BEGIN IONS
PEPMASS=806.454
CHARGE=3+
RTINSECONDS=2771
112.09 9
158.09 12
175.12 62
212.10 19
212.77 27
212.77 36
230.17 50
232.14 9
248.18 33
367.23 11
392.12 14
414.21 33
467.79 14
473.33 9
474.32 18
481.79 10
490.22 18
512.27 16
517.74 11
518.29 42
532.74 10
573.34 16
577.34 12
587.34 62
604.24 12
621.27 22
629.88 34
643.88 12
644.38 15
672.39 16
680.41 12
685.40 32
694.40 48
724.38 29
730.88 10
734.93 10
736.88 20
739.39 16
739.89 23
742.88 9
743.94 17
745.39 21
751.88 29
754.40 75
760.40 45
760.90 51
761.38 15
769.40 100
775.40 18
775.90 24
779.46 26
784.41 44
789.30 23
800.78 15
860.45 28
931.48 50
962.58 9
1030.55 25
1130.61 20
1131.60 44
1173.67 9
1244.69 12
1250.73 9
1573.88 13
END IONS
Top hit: [+229.1629]-HARPLGTPNLTVAVQDTIER
Estimated confidence: high, 99%
Other contenders: n/a
Elemental formula: C102[13C]4H178N31[15N]O32 | Monoisotopic mass: 2416.3389 Da | Share of listed intensity explained: 40% | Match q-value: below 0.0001 | Precursor neutral mass: 2416.340 Da
Peak identities:
ion	m/z
y1	175.12
b9^2+	587.34
intact tag	230.17
y8	931.48
b11^2+	694.40
y10	1131.60
y4	518.29
b11-H2O^2+	685.40
y7	860.45
b13^2+	779.46
y9	1030.55
b12^2+	743.94
prec-NH3^3+	800.78
y6	761.38
b10^2+ 13C	644.38
y1-NH3	158.09
b10^2+	643.88
b3-NH3	577.34
y11	1244.69
b1	367.23
b7^2+	481.79
b12-H2O^2+	734.93
imm R-NH3	112.09
b7	962.58
b9	1173.67

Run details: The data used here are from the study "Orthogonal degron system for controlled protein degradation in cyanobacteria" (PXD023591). Origin (species): Synechococcus elongatus PCC 7942 = FACHB-805. Sample details: strain: PCC 7942; method: TMT labelling, nanoLC-MS/MS Q Exactive HF-X, HCD DDA; mixed conditions: uninduced, 2 h induced, 4 h induced degron system (3 replicates each). The protease used was trypsin.